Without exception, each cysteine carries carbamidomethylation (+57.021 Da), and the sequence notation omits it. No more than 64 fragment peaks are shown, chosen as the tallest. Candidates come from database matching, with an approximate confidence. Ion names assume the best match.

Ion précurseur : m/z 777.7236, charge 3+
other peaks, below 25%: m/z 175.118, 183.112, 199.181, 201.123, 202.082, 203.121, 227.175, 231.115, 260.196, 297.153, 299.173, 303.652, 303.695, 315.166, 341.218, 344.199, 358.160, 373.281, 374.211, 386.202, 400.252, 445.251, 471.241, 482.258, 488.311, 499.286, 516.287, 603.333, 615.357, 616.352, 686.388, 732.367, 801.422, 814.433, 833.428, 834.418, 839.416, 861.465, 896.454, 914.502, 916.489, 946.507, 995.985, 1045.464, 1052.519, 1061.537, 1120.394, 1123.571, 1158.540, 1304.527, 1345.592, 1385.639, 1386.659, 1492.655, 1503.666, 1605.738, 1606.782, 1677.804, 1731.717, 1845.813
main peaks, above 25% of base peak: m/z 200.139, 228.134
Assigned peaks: 183.11 LS-18 internal; 199.18 IL-28 internal; 200.14 a2; 201.12 LS internal; 202.08 SN internal; 227.18 IL internal; 228.13 b2; 260.20 y2; 297.15 LSN-18 internal; 299.17 NLA internal; 315.17 LSN internal; 341.22 b3; 373.28 y3; 386.20 SNLA internal; 488.31 y4; 603.33 y5; 732.37 y6; 833.43 y7; 946.51 y8; 995.99 y17^2+; 1052.52 y18^2+; 1061.54 y9; 1123.57 b10; 1345.59 y11; 1492.66 y12; 1605.74 y13
ID: NILSNLAIFDFDLTEDDILK + a sodium ion in place of a proton (+21.982 Da) (site open)
Assignment confidence: 90%
Not ruled out: none
Protein's organism: Streptococcus mutans
Precursor neutral mass: 2330.149 Da

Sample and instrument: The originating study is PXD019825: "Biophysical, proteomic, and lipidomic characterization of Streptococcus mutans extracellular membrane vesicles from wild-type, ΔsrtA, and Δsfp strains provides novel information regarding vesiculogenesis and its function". This sample is of Streptococcus mutans serotype C origin. Streptococcus mutans wild type and deletion mutants of sortase A and the 4'-phosphopantetheinyl transferase Sfp were compared. These runs are the proteomes of cytoplasmic membrane preparations from each strain. The design tests how the gene deletions change the membrane proteome. Sample conditions: material: cytoplasmic membrane; medium: Terleckyj defined medium; genotype: wild type. The sample was digested using trypsin. The peptides were measured on Q Exactive HF.